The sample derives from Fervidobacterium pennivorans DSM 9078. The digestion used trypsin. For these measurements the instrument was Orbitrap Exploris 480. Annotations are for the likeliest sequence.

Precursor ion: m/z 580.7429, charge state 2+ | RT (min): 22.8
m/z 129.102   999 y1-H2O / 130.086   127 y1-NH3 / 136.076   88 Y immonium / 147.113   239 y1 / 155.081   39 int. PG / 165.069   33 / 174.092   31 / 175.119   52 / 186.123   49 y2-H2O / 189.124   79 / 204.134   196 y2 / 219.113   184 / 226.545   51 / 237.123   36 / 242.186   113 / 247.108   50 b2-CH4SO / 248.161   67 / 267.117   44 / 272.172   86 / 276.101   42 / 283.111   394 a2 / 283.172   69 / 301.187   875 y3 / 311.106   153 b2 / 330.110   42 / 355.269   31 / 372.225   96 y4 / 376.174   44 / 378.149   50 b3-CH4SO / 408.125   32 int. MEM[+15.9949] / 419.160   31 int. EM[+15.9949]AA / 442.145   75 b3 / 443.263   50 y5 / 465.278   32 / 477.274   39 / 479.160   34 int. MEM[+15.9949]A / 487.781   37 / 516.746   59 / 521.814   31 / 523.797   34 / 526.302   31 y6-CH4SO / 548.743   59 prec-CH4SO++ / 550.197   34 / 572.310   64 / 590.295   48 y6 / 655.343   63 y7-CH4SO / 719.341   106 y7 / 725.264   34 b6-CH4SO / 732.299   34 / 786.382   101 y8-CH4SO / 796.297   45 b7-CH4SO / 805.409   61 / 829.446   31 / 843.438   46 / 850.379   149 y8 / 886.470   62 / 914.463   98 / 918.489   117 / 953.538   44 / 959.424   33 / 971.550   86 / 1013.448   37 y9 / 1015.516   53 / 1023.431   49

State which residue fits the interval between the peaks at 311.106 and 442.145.
The gap comes to 131.039. The residue that fits is methionine (M), residue mass 131.040.

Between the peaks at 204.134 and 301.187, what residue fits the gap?
The peaks are 97.053 apart, matching proline (P) with residue mass 97.053.

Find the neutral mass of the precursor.
1159.471 Da; that is (m/z − 1.00728) times 2.

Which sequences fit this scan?
#1 M[+15.9949]YMEM[+15.9949]AAPGK	0.99

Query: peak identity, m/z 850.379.
Assignment for m/z 850.379: y8, i.e. the last 8 residues (MEMAAPGK), charge 1+.

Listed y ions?
y1, y2, y3, y4, y5, y6, y7, y8 and y9.

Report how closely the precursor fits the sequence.
Compared with the calculated m/z (580.7429), the error amounts to 0.0 ppm.

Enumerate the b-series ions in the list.
b2 and b3.